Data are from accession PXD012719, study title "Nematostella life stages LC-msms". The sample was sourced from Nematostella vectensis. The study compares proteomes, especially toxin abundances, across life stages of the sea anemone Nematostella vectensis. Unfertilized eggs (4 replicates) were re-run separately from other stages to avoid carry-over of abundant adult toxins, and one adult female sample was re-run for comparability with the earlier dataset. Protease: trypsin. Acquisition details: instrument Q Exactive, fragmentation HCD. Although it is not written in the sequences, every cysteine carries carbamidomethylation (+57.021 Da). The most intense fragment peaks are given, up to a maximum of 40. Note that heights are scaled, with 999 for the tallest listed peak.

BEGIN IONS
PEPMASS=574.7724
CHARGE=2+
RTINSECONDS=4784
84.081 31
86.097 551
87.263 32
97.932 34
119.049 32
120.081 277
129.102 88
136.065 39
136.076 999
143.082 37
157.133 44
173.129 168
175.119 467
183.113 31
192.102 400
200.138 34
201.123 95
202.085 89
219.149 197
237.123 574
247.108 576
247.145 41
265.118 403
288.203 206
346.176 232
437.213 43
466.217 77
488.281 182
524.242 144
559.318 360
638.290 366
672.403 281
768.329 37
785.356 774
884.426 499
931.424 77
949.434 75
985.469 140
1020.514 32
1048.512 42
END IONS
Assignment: YTVFNSFDR
Confidence: 0.99
Modifications: none; Chemical formula: C53H73N13O16; Mass error: +0.4 ppm; Explained intensity: 69%; Cleavages seen: 7 of 8; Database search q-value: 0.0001; Neutral mass: 1147.530 Da; Order taken from the database: F7-D8
Marked peaks: 120.081 (immonium F); 136.076 (immonium Y); 173.129 (internal TV-CO); 175.119 (y1); 183.113 (internal TV-H2O); 201.123 (internal TV); 219.149 (internal VF-CO); 237.123 (a2); 247.108 (b2-H2O); 247.145 (internal VF); 265.118 (b2); 346.176 (b3-H2O); 437.213 (y3); 524.242 (y4); 638.290 (y5); 768.329 (y6-NH3); 785.356 (y6); 884.426 (y7); 985.469 (y8)